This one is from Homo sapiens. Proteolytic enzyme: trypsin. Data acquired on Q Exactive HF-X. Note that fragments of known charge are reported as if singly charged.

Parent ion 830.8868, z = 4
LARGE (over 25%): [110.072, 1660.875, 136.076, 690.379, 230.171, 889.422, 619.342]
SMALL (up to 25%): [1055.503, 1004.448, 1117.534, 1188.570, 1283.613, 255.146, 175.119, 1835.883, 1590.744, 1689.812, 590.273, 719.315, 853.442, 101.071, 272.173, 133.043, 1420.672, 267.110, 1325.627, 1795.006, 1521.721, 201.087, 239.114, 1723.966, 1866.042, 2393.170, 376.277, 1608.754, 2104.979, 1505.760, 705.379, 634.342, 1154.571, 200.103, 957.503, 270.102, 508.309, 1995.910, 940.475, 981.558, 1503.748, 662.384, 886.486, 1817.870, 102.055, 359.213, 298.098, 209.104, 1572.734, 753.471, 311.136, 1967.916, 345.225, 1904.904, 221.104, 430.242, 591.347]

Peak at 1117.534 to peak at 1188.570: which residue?
A difference of 71.036 is observed; it matches alanine (A), residue mass 71.037.

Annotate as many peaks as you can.
175.119 (y1) | 272.173 (y2) | 430.242 (y4) | 590.273 (y5) | 719.315 (y6) | 889.422 (y8) | 1004.448 (y9) | 1117.534 (y10) | 1188.570 (y11) | 1325.627 (y12) | 619.342 (b4) | 690.379 (b5) | 853.442 (b6) | 940.475 (b7) | 1055.503 (b8) | 1154.571 (b9) | 1283.613 (b10) | 1420.672 (b11) | 1521.721 (b12) | 1608.754 (b13) | 1835.883 (b15) | 1995.910 (b16) | 255.146 (y2-NH3) | 1590.744 (b13-H2O) | 1689.812 (b14-H2O) | 1817.870 (b15-H2O) | 591.347 (a4) | 662.384 (a5) | 1967.916 (a16) | 200.103 (internal QA) | 209.104 (internal HA) | 221.104 (internal HT-H2O) | 239.114 (internal HT) | 267.110 (internal EH) | 270.102 (internal C[Carbamidomethyl]H-CO) | 298.098 (internal C[Carbamidomethyl]H) | 101.071 (imm(Q)) | 102.055 (imm(E)) | 110.072 (imm(H)) | 133.043 (imm(C(cam))) | 136.076 (imm(Y)) | 230.171 (intact tag)

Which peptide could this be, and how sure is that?
[TMT6plex]-FGGQAYSDVEHTSVQC[Carbamidomethyl]HALDGIEC[Carbamidomethyl]ASPR, 99%

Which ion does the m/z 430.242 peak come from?
Peak at m/z 430.242, assigned y4: the last 4 residues (ASPR), charge 1+.